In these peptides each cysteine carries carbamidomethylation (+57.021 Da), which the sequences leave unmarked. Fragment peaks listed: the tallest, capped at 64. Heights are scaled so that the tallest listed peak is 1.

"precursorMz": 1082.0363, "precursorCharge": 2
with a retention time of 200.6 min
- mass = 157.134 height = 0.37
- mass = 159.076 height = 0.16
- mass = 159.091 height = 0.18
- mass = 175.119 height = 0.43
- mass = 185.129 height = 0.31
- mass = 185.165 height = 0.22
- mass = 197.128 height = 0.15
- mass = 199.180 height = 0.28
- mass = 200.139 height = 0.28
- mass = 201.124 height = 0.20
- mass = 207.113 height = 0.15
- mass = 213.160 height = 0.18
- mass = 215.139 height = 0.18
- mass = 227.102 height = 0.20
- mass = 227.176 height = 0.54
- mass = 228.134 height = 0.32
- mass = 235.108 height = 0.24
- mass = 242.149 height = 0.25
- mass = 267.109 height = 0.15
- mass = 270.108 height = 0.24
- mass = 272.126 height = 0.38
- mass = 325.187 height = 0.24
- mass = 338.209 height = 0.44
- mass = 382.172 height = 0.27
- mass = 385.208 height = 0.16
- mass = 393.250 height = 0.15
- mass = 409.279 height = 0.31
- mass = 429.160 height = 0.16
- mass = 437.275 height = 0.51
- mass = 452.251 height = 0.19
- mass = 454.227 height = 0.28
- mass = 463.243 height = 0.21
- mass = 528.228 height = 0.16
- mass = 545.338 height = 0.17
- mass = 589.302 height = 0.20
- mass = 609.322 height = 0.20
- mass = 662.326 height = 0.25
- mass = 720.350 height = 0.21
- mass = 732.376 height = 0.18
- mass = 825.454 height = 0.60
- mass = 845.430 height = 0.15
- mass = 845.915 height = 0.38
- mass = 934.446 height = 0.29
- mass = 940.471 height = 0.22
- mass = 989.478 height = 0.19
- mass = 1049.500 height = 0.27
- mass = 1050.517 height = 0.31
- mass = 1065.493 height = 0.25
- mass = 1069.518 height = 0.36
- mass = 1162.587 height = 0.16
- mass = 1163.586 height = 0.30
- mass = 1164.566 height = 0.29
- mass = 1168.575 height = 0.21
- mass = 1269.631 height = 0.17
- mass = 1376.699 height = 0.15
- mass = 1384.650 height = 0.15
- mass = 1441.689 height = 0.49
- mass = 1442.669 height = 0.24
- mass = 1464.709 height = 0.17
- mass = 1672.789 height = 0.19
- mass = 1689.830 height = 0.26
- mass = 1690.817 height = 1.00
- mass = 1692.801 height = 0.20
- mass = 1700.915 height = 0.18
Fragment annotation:
y3: 393.250
y7: 825.454
y8: 940.471
y9: 1069.518
y10: 1168.575
y11: 1269.631
y12: 1384.650
y13: 1441.689
b3: 338.209
b4: 437.275
b6: 609.322
b2-H2O: 207.113
a2: 197.128
a4: 409.279
internal-VGD: 272.126
internal-LVGD: 385.208
Assignment: (pyro)-QILVGDIGDTVEDPYTAFVK [90%]
PTMs: cyclisation to pyroglutamate on the N-terminus | Molecular formula: C99H151N21O33 | Monoisotopic mass: 2162.0783 Da | Observed mass: 2162.058 Da
Further peaks fit a co-eluting peptide: AIGTEPESDVLSEIMHSFAK/2 at m/z 1081.03, with b2 185.129, b3 242.149, y4 452.251, y6 720.350, y9 1049.500, y10 1162.587

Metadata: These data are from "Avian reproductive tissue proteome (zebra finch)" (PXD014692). The sample derives from Taeniopygia guttata. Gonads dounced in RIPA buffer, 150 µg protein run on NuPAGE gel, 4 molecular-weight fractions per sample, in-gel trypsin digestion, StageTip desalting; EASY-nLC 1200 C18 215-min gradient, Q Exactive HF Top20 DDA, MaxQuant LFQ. Sample conditions: run type: fraction series; extract: RIPA buffer protein extract, SDS-PAGE in-gel tryptic digest. The peptides result from digestion with trypsin. Peptide fragmentation: HCD.